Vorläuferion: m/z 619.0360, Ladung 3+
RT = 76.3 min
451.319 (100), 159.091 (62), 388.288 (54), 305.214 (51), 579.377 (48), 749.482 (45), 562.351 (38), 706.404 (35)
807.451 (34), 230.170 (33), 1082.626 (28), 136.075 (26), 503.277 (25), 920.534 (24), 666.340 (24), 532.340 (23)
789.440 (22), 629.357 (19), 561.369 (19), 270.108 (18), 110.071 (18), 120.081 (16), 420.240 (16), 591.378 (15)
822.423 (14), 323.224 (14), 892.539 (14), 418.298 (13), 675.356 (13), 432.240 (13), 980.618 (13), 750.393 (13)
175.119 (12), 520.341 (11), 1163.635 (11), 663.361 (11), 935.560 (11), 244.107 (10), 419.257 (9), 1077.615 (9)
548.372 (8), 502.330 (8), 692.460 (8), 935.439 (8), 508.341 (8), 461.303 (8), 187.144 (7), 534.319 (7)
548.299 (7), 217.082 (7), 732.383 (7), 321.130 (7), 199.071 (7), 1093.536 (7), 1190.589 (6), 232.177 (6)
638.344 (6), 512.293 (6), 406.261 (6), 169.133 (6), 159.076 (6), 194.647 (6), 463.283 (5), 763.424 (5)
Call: K[TMTpro]SADTLWGIQK[TMTpro]
Posterior probability: 98%
Monoisotopic mass: 1854.0860 Da
Matched intensity: 51%
Bonds covered: 9 of 10
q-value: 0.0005
Stretches of unproven order: K1-S2
Peak assignments: 159.076 -> int. SA | 159.091 -> imm(W) | 199.071 -> int. DT-H2O | 217.082 -> int. DT | 244.107 -> int. WG | 305.214 -> intact tag | 451.319 -> y1 | 502.330 -> b2-H2O | 520.341 -> b2 | 561.369 -> y2-H2O | 562.351 -> y2-NH3 | 579.377 -> y2 | 591.378 -> b3 | 692.460 -> y3 | 706.404 -> b4 | 749.482 -> y4 | 789.440 -> b5-H2O | 807.451 -> b5 | 892.539 -> a6 | 920.534 -> b6 | 935.560 -> y5 | 1163.635 -> b8

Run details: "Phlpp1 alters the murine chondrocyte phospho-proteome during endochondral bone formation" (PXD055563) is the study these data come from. Organism: Mus musculus. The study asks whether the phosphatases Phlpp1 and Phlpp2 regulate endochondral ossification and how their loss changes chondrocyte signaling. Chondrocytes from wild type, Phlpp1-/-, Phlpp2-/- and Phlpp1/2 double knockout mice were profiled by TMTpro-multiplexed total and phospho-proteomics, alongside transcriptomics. Recorded for this sample: material: chondrocytes; extract: total protein (unenriched); fraction: 12. Cleaved with trypsin. Measurements were performed with Orbitrap Fusion Lumos as the instrument.